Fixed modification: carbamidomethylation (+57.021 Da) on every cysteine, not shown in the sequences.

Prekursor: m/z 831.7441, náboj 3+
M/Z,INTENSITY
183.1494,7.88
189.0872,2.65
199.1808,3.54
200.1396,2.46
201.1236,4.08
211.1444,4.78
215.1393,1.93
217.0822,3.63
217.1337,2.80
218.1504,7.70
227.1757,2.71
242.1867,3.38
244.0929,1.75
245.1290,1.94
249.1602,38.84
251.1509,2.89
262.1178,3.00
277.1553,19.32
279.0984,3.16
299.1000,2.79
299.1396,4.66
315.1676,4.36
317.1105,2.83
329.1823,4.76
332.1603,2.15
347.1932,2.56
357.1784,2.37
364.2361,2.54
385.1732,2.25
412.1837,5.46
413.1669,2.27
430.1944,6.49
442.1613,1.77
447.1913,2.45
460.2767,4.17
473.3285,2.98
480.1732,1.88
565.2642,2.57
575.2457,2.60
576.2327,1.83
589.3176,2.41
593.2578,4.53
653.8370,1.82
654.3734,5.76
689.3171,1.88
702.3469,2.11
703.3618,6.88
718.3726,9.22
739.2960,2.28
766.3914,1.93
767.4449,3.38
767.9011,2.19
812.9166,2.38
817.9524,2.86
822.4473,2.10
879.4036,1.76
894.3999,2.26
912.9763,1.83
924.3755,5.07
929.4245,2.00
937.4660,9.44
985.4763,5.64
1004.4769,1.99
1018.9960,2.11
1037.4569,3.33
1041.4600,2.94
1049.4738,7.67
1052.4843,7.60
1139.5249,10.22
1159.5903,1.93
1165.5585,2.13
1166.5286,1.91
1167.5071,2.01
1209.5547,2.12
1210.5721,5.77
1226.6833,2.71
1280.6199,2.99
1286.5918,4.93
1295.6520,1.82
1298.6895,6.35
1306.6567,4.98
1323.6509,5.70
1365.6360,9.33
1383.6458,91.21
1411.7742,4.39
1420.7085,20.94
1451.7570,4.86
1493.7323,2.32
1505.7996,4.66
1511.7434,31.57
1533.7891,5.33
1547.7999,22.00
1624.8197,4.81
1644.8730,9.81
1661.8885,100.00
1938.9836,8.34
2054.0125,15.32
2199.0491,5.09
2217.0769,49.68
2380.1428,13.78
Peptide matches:
* IYYDNSLIKPFSDYANELEAK	very high
PTMs: none; Calculated monoisotopic mass: 2492.2111 Da; Mass error: -0.3 ppm; Share of listed intensity explained: 55%; From protein: ATP-dependent RNA helicase DBP6 (DBP6, P53734); Precursor neutral mass: 2492.210 Da; Residues whose order the peaks leave open: S6-L7, Y14-A15, A20-K21
Peak assignments:
| m/z | ion |
|---|---|
| 199.1808 | internal LI-28 |
| 200.1396 | y2-18 |
| 201.1236 | y2-17 |
| 217.1337 | internal PF-28 |
| 218.1504 | y2 |
| 227.1757 | internal LI |
| 242.1867 | internal IK |
| 244.0929 | internal NE |
| 245.1290 | internal PF |
| 249.1602 | a2 |
| 277.1553 | b2 |
| 279.0984 | internal YD |
| 299.1000 | internal DNS-18 |
| 315.1676 | internal NSL |
| 317.1105 | internal DNS |
| 329.1823 | y3-18 |
| 332.1603 | internal PFS |
| 347.1932 | y3 |
| 357.1784 | internal NEL |
| 430.1944 | internal DNSL |
| 442.1613 | internal YYD |
| 447.1913 | internal PFSD |
| 460.2767 | y4 |
| 480.1732 | internal YDNS |
| 589.3176 | y5 |
| 703.3618 | y6 |
| 739.2960 | b6-17 |
| 812.9166 | y14^2 |
| 912.9763 | y16^2 |
| 937.4660 | y8 |
| 1018.9960 | y18-17^2 |
| 1052.4843 | y9 |
| 1139.5249 | y10 |
| 1165.5585 | b20-17^2 |
| 1286.5918 | y11 |
| 1365.6360 | y12-18 |
| 1383.6458 | y12 |
| 1493.7323 | y13-18 |
| 1511.7434 | y13 |
| 1624.8197 | y14 |
| 1938.9836 | y17 |
| 2054.0125 | y18 |
| 2199.0491 | y19-18 |
| 2217.0769 | y19 |
| 2380.1428 | y20 |

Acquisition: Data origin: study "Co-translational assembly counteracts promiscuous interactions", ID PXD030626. The sample under study is from Saccharomyces cerevisiae. Strep-Tactin affinity pull-down eluates reduced (TCEP), alkylated (IAA), S-trap tryptic digestion, OASIS desalting; nano-LC C18 (50 cm) 90 min gradient, data-dependent HCD on Orbitrap Fusion Lumos. Sample conditions: material: affinity pull-down eluate. Protein cleavage by trypsin. The instrument was Orbitrap Fusion Lumos. The peak lists were processed by MaxQuant, which moves fragments of known charge to their 1+ m/z.